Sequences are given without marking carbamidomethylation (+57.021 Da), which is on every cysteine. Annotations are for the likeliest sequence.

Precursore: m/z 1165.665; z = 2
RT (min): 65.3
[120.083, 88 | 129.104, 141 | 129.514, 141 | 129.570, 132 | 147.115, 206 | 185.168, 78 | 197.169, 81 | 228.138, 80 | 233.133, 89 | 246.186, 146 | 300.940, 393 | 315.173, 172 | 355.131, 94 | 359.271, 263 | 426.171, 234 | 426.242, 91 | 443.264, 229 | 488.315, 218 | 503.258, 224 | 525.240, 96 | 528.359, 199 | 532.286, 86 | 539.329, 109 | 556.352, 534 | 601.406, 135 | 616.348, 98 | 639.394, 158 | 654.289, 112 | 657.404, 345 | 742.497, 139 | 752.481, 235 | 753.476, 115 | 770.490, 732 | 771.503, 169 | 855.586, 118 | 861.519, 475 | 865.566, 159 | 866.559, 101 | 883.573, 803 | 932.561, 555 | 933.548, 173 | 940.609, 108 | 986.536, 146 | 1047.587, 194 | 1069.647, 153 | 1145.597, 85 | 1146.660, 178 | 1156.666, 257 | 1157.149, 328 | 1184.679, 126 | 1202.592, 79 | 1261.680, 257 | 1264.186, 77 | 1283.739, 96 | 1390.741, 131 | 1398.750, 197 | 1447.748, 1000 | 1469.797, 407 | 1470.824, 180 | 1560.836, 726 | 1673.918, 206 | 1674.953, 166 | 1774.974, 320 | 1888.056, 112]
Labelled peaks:
* 147.115 = y1 +K
* 246.186 = y2 +V
* 359.271 = y3 +L
* 488.315 = y4 +E
* 601.406 = y5 +L
* 861.519 = y7 +PY
* 932.561 = y8 +A
* 1047.587 = y9 +D
* 1146.660 = y10 +V
* 1261.680 = y11 +D
* 1390.741 = y12 +E
* 1447.748 = y13 +G
* 1560.836 = y14 +L
* 1673.918 = y15 +I
* 1774.974 = y16 +T
* 1888.056 = y17 +L
* 443.264 = b4
* 556.352 = b5 +L
* 657.404 = b6 +T
* 770.490 = b7 +I
* 883.573 = b8 +L
* 940.609 = b9 +G
* 1069.647 = b10 +E
* 1184.679 = b11 +D
* 1283.739 = b12 +V
* 1398.750 = b13 +D
* 1469.797 = b14 +A
* 986.536 = b18²⁺
* 129.104 = y1-H2O
* 426.242 = b4-NH3
* 539.329 = b5-NH3
* 639.394 = b6-H2O
* 752.481 = b7-H2O
* 865.566 = b8-H2O
* 866.559 = b8-NH3
* 528.359 = a5
* 742.497 = a7
* 1156.666 = p-H2O²⁺
* 1157.149 = p-NH3²⁺
* 228.138 = int NL
* 315.173 = int SNL
* 503.258 = int PYLE
Putative IDs:
#1 KSNLLTILGEDVDAPYLELVK [almost certain]
PTMs: none
Molecular formula: C106H176N24O34
Matched intensity: 80%
Backbone bonds with an ion: 16 of 20
Source protein: Phosphoglucomutase (RAK27_08770, A0AAW9K4Y3)
Protein positions: 196-216
Protein's organism: Carnobacterium maltaromaticum
Measured neutral mass: 2329.315 Da

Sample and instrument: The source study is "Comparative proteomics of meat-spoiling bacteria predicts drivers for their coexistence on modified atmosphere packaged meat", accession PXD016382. Recorded for this sample: material: bacterial cells; medium: meat simulation medium; time: exponential growth phase. Proteins were proteolysed with trypsin. For these measurements the instrument was Q Exactive HF-X and fragmentation was done by HCD.